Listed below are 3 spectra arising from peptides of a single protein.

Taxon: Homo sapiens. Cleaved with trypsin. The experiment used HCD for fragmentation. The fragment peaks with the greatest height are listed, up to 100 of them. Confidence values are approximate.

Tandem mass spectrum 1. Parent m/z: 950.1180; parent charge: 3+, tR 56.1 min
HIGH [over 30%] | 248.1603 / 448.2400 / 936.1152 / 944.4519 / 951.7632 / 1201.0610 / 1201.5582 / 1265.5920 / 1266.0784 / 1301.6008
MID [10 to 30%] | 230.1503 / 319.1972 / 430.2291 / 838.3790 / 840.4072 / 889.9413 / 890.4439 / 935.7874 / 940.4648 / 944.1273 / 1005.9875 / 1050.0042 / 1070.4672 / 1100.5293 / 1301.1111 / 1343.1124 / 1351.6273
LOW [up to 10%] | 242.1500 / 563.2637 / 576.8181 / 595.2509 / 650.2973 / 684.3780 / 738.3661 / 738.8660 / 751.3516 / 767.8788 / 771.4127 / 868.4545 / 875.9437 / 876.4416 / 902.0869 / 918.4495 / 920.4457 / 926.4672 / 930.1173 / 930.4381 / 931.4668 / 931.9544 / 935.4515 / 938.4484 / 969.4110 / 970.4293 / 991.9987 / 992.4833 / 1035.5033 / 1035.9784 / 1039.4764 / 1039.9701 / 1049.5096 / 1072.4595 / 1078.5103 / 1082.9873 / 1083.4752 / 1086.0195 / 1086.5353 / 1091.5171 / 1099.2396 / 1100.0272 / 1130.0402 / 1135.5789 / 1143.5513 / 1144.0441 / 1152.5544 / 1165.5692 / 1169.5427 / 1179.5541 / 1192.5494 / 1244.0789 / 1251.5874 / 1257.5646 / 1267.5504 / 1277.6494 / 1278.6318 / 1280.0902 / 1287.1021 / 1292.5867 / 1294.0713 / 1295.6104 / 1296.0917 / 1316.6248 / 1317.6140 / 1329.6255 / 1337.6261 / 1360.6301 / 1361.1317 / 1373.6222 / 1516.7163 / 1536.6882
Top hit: (carb)-VVTNARSPGARC(cam)YGFVTMSTSDEATK (confidence 0.99)
Assigned peaks: y2 248.1603, y3 319.1972, y4 448.2400, y5 563.2637, y6 650.2973, y7 751.3516, y8 838.3790, y9 969.4110, y10 1070.4672, y11 1169.5427, y12 1316.6248, y13 1373.6222, y14 1536.6882, y19++ 1039.4764, y20++ 1082.9873, b2 242.1500, b6 684.3780, b7 771.4127, b8 868.4545, b11++ 576.8181, b13++ 738.3661, b15++ 840.4072, b16++ 889.9413, b17++ 940.4648, b18++ 1005.9875, b19++ 1049.5096, b20++ 1100.0272, b21++ 1143.5513, b22++ 1201.0610, b23++ 1265.5920, b24++ 1301.1111, b25++ 1351.6273, y2-H2O 230.1503, y4-H2O 430.2291, b11-NH3 1135.5789, b12-NH3 1295.6104, b17-H2O++ 931.4668, b17-NH3++ 931.9544, b20-NH3++ 1091.5171, b22-NH3++ 1192.5494, b24-NH3++ 1292.5867, b25-NH3++ 1343.1124, precursor-H2O+++ 944.1273, precursor-NH3+++ 944.4519, b13++ isotope 738.8660, b16++ isotope 890.4439, y19++ isotope 1039.9701, b19++ isotope 1050.0042, b20++ isotope 1100.5293, b21++ isotope 1144.0441, b22++ isotope 1201.5582

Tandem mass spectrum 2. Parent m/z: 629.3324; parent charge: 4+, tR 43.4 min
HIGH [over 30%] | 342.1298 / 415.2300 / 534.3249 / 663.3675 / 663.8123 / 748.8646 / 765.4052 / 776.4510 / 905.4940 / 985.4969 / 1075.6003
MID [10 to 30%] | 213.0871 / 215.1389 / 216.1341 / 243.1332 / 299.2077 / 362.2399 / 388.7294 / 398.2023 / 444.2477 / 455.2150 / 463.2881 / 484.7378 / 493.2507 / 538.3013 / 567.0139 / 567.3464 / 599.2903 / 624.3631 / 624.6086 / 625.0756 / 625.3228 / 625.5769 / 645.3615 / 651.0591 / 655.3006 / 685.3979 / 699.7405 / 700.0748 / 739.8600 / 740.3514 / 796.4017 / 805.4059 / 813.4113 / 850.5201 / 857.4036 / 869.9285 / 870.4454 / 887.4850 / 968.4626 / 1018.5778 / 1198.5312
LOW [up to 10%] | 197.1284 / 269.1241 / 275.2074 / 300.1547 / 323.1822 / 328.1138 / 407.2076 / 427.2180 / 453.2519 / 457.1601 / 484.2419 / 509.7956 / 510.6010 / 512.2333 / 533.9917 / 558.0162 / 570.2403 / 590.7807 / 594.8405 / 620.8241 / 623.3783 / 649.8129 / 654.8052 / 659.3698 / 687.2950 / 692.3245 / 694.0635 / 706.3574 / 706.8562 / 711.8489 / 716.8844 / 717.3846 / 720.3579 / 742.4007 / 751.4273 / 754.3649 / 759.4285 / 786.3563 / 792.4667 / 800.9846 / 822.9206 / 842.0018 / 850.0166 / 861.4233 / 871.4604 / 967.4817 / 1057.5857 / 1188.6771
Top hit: KAVKEEGQDPDEIGIELEATSKK (confidence 0.99)
Assigned peaks: y2 275.2074, y3 362.2399, y4 463.2881, y5 534.3249, y6 663.3675, y7 776.4510, y7++ 388.7294, y8 905.4940, y8++ 453.2519, y9 1018.5778, y9++ 509.7956, y10 1075.6003, y10++ 538.3013, y11 1188.6771, y11++ 594.8405, y12++ 659.3698, y13++ 716.8844, y14++ 765.4052, y15++ 822.9206, b3 299.2077, b9 985.4969, b9++ 493.2507, b11++ 599.2903, b12++ 663.8123, b13++ 720.3579, b14++ 748.8646, b15++ 805.4059, b16++ 869.9285, y6-H2O 645.3615, y6-H2O++ 323.1822, y7-NH3 759.4285, y8-H2O 887.4850, y8-H2O++ 444.2477, y10-H2O 1057.5857, b9-H2O 967.4817, b9-NH3 968.4626, b9-H2O++ 484.2419, b9-NH3++ 484.7378, b11-NH3++ 590.7807, b12-H2O++ 654.8052, b12-NH3++ 655.3006, b14-H2O++ 739.8600, b14-NH3++ 740.3514, b15-H2O++ 796.4017, b16-NH3++ 861.4233, precursor-NH3++++ 625.0756, DP internal 213.0871, EI-CO internal 215.1389, SK internal 216.1341, EI internal 243.1332, EIG internal 300.1547, DPD internal 328.1138, PDE internal 342.1298, PDEI internal 455.2150, DPDE internal 457.1601, PDEIG internal 512.2333, PDEIGI internal 625.3228, y13++ isotope 717.3846

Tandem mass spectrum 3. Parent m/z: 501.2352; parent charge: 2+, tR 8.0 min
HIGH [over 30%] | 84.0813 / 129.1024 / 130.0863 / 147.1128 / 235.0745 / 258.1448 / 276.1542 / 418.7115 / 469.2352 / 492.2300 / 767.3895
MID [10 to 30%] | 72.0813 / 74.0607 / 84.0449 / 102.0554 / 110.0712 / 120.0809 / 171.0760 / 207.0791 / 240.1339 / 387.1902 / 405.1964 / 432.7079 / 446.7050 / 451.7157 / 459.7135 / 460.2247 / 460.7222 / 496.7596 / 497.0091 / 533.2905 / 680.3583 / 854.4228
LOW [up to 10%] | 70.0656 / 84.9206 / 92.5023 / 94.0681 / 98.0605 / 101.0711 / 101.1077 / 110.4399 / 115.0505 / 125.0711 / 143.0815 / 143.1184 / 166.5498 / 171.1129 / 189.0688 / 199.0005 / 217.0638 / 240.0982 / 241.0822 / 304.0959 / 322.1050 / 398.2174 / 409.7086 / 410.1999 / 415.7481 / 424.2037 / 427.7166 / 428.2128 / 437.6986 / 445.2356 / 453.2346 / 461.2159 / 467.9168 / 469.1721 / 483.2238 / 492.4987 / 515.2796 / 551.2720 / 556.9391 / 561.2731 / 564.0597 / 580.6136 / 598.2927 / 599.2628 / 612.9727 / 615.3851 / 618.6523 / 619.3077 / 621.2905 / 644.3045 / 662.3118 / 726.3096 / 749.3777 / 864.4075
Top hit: M(ox)SSFKEEK (confidence 0.99)
Assigned peaks: y1 147.1128, y2 276.1542, y3 405.1964, y4 533.2905, y5 680.3583, y6 767.3895, y7 854.4228, y7++ 427.7166, b2 235.0745, b3 322.1050, b4 469.1721, b6 726.3096, y1-H2O 129.1024, y1-NH3 130.0863, y2-H2O 258.1448, y3-H2O 387.1902, y4-H2O 515.2796, y6-H2O 749.3777, y7-H2O++ 418.7115, b2-CH4SO 171.0760, b2-H2O 217.0638, b3-H2O 304.0959, b6-CH4SO 662.3118, a2 207.0791, precursor-CH4SO++ 469.2352, precursor-H2O++ 492.2300, E-H2O immonium 84.0449, K-NH3 immonium 84.0813, K immonium 101.1077, E immonium 102.0554, F immonium 120.0809

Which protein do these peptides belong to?
Scaffold attachment factor B2 (SAFB2, Q14151).

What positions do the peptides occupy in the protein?
KAVKEEGQDPDEIGIELEATSKK (62-84), MSSFKEEK (381-388), VVTNARSPGARCYGFVTMSTSDEATK (438-463).

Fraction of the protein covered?
Of the 953 residues in the protein, the peptides cover 57, or 6%.